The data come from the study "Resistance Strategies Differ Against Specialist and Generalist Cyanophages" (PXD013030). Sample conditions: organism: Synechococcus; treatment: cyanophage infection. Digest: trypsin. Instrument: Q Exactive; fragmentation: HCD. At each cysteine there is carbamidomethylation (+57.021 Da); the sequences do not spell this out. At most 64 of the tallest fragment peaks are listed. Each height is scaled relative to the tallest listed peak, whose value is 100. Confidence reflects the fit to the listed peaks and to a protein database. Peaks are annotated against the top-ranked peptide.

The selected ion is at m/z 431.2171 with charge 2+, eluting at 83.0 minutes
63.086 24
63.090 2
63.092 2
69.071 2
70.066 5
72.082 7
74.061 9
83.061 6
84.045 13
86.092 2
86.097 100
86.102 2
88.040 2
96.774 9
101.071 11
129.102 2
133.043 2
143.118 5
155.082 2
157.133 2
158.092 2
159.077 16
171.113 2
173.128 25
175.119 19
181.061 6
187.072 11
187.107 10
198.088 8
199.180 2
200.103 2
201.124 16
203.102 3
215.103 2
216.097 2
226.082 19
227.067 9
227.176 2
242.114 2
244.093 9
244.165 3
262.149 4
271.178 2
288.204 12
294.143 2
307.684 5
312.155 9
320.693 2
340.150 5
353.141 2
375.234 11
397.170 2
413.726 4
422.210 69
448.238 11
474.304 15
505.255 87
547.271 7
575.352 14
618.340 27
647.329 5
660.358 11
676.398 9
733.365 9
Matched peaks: 86.097 [immonium L/I]; 505.255 [y4]; 422.210 [precursor-18^2]; 618.340 [y5]; 175.119 [y1]; 226.082 [b2-18]; 84.045 [immonium Q-17]; 288.204 [y2]; 448.238 [y3]; 101.071 [a1]; 244.093 [b2]; 733.365 [y6]; 227.067 [b2-17]; 143.118 [internal-IG-28]; 340.150 [b3-17]; 133.043 [immonium C(cam)]; 158.092 [y1-17]; 216.097 [a2]; 88.040 [immonium D]; 271.178 [y2-17]; 171.113 [internal-IG]; 397.170 [b4-17]
Possible peptides: {"QDIGCLR": "99%"}
Chemical formula: C34H60N12O12S
Precursor error: +2.6 ppm
Explained intensity: 60%
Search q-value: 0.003
Precursor neutral mass: 860.420 Da
Specificity: one end was not made by the enzyme